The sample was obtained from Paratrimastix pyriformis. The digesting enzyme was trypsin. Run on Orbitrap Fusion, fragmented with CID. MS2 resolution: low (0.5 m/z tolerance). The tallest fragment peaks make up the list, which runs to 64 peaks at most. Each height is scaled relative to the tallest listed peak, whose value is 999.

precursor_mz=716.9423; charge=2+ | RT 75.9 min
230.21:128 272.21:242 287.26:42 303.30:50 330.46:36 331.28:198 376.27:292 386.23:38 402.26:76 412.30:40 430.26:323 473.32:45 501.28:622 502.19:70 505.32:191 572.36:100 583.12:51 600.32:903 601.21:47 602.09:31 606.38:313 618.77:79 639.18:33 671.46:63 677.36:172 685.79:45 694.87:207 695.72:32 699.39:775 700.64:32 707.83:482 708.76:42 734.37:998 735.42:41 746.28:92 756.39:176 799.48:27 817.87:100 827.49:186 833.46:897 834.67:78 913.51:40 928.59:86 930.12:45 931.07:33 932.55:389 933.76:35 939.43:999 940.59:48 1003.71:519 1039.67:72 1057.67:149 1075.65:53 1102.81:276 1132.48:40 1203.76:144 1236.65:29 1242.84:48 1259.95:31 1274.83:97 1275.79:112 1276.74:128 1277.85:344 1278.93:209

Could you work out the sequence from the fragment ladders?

Precursor: m/z 716.9423; charge: 2+; neutral mass: 1431.870 Da.

y-ion ladder, read starting at the C-terminus, from H2O plus a proton (19.018):
y1 376.27: +357.25 = K(+229.16)
y2 505.32: +129.05 = E
y3 606.38: +101.06 = T
y4 677.36: +70.98 = A
y5 734.37: +57.01 = G
y6 833.46: +99.09 = V
y7 932.55: +99.09 = V
y8 1003.71: +71.16 = A
y9 1102.81: +99.10 = V
What remains between the final y ion and the whole peptide (MH+)? 330.07 = T with the terminal +229.16

b fragments, read from the N-terminus, starting with one proton (1.007):
b1 331.28: +330.27 = T with the terminal +229.16
b2 430.26: +98.98 = V
b3 501.28: +71.02 = A
b4 600.32: +99.04 = V
b5 699.39: +99.07 = V
b6 756.39: +57.00 = G
b7 827.49: +71.10 = A
b8 928.59: +101.10 = T
b9 1057.67: +129.08 = E
Delta mass, final b ion to full peptide (MH+ minus water): 357.20 = K(+229.16)

The peptide comes out as (+229.16)-TVAVVGATEK(+229.16), calculated mass 1431.870 Da.

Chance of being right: 0.99
Fragment ions: 376.27 -> y1, 505.32 -> y2, 606.38 -> y3, 677.36 -> y4, 734.37 -> y5, 833.46 -> y6, 932.55 -> y7, 1003.71 -> y8, 1102.81 -> y9, 331.28 -> b1, 430.26 -> b2, 501.28 -> b3, 600.32 -> b4, 699.39 -> b5, 756.39 -> b6, 827.49 -> b7, 928.59 -> b8, 1057.67 -> b9, 412.30 -> b2-H2O, 1039.67 -> b9-H2O, 303.30 -> a1, 402.26 -> a2, 473.32 -> a3, 572.36 -> a4, 671.46 -> a5, 799.48 -> a7, 707.83 -> prec-H2O^2, 502.19 -> b3 13C, 601.21 -> b4 13C, 735.42 -> y5 13C